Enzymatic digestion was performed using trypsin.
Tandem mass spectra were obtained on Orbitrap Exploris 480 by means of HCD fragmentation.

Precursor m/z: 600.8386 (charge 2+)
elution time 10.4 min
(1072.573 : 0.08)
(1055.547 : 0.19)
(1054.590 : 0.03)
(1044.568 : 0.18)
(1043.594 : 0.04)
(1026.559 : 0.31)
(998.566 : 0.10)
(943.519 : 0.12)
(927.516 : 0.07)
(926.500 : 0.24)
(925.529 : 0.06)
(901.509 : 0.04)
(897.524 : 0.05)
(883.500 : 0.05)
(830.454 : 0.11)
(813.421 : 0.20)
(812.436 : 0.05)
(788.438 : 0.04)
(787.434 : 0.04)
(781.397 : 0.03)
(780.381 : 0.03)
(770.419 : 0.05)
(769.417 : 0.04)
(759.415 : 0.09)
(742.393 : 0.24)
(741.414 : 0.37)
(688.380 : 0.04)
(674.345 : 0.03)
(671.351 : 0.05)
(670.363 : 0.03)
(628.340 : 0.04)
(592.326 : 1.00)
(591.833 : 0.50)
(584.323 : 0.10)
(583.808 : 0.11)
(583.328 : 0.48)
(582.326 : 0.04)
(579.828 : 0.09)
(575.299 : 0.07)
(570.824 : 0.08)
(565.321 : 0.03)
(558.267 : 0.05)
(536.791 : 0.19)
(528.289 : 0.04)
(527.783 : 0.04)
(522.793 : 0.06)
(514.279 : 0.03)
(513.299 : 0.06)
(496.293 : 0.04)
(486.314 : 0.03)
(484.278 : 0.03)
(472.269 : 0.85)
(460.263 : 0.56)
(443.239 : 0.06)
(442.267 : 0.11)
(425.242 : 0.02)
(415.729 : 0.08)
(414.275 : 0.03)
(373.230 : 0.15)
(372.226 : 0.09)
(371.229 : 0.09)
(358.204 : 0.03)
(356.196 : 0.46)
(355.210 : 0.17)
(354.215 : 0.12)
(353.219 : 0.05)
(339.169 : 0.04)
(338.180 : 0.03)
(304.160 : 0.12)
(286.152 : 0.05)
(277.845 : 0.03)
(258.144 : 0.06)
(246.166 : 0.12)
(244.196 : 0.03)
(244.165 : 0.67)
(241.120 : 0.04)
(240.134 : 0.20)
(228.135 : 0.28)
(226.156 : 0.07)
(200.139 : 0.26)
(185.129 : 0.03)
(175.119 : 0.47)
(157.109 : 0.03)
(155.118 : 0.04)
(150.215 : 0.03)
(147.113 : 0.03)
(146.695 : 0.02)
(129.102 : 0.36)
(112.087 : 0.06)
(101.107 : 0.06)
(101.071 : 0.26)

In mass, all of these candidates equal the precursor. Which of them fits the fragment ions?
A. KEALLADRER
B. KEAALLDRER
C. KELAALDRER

Candidate C, KELAALDRER.

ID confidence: 99%
Ion assignments: 175.12 [y1] | 304.16 [y2] | 460.26 [y3] | 575.30 [y4] | 688.38 [y5] | 759.42 [y6] | 830.45 [y7] | 415.73 [y7^2+] | 943.52 [y8] | 472.27 [y8^2+] | 1072.57 [y9] | 536.79 [y9^2+] | 258.14 [b2] | 371.23 [b3] | 442.27 [b4] | 513.30 [b5] | 741.41 [b7] | 897.52 [b8] | 1026.56 [b9] | 157.11 [y1-H2O] | 286.15 [y2-H2O] | 443.24 [y3-NH3] | 558.27 [y4-NH3] | 670.36 [y5-H2O] | 671.35 [y5-NH3] | 742.39 [y6-NH3] | 812.44 [y7-H2O] | 813.42 [y7-NH3] | 925.53 [y8-H2O] | 926.50 [y8-NH3] | 1055.55 [y9-NH3] | 527.78 [y9-H2O^2+] | 240.13 [b2-H2O] | 241.12 [b2-NH3] | 353.22 [b3-H2O] | 425.24 [b4-NH3] | 101.11 [a1] | 414.28 [a4] | 998.57 [a9] | 591.83 [parent-H2O^2+] | 592.33 [parent-NH3^2+] | 185.13 [internal-LA] | 112.09 [immonium R-NH3] | 528.29 [y9-H2O^2+ isotope]